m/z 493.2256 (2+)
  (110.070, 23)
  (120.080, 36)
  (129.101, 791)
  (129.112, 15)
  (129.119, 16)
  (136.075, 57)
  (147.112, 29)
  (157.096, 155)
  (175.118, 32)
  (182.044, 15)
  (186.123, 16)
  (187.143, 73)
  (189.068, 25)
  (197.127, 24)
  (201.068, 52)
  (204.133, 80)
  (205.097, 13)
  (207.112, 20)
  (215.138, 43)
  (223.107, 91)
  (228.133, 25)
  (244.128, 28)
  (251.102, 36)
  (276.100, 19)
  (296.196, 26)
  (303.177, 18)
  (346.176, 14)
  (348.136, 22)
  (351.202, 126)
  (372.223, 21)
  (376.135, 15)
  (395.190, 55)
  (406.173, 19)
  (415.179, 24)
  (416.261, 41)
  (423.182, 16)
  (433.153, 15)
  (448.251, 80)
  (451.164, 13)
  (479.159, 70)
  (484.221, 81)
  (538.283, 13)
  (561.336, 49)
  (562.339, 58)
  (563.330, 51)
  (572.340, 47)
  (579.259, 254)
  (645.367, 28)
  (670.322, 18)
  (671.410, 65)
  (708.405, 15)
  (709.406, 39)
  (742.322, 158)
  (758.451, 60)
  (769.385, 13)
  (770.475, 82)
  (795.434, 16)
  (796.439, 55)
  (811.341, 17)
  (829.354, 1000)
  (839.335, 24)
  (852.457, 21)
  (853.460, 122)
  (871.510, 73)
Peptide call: GVSYC[+125.0477]FGK, 0.99
PTMs: N-ethylmaleimide on C5
Elemental formula: C45H64N10O13S
Monoisotopic mass: 984.4375 Da
Mass error: -0.9 ppm
Explained intensity: 67%
Bonds covered: 6 of 7
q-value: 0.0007
Observed mass: 984.437 Da
Peak annotations:
imm F	120.080
a2	129.101
imm Y	136.075
y1	147.112
b2	157.096
y2-H2O	186.123
y2	204.133
int(FG)	205.097
int(SY-CO)	223.107
b3	244.128
int(SY)	251.102
y3	351.202
y6-H2O++	406.173
y6++	415.179
int(C[+125.0477]FG)	433.153
int(SYC[+125.0477])	479.159
p-H2O++	484.221
y4	579.259
y5	742.322
y6-H2O	811.341
y6	829.354
b7	839.335
Further peaks fit a co-eluting peptide: ITVVSIGPAK (2+, m/z 492.81): b2 215.138, y4 372.223, y6 572.340, y7 671.410, y8 770.475

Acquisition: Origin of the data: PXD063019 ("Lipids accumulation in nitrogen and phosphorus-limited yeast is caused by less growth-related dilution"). Species in the dataset: Yarrowia lipolytica and Rhodotorula toruloides. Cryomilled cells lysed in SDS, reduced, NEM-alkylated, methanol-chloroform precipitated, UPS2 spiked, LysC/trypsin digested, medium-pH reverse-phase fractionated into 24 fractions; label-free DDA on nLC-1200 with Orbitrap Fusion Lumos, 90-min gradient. Sample details: strain: IFO0880; material: cells; method: label-free data-dependent acquisition, Orbitrap Fusion Lumos. Digestion of the proteins employed trypsin. Note that fragmentation was by HCD.